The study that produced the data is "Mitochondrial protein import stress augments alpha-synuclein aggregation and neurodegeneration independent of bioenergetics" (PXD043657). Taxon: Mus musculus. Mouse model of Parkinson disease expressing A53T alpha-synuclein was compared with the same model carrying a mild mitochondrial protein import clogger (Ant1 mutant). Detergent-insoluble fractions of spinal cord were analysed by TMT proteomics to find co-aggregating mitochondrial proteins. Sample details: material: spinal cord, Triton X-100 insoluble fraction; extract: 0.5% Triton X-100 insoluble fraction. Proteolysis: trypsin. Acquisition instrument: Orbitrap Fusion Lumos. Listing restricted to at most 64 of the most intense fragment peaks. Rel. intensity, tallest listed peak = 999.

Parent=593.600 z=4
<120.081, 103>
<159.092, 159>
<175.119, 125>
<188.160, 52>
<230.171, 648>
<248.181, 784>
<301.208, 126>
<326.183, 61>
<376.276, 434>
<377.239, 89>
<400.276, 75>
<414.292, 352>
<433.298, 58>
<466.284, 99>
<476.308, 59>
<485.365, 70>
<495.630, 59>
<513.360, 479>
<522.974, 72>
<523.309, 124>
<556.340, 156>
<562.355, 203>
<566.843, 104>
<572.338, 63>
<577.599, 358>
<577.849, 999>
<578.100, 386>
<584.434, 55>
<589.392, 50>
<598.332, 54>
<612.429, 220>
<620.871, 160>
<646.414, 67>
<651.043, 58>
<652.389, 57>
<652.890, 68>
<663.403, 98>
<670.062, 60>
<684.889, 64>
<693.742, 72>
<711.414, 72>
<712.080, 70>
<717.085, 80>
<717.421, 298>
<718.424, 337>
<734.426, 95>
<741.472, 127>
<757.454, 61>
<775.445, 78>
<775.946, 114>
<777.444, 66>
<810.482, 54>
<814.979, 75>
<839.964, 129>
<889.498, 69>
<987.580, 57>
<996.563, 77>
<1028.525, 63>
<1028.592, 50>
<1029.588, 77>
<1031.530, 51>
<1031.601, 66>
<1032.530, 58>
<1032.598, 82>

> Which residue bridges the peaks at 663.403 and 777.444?
Measured gap 114.041 versus residue mass 114.043: a match to asparagine (N).

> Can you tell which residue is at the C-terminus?
Lysine (K).

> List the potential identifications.
[+229.1629]-ALVVEM[+15.9949]SRPRPLNTWK[+229.1629] 99%

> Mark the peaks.
W immonium 159.092
tag ion 230.171
b1 301.208
y1 376.276
b2 414.292
y9+++ 466.284
a3 485.365
b3 513.360
y2 562.355
precursor-CH4SO++++ 577.599
a4 584.434
b4 612.429
y8++ 620.871
y3 663.403
b5 741.472
y4 777.444
y6 987.580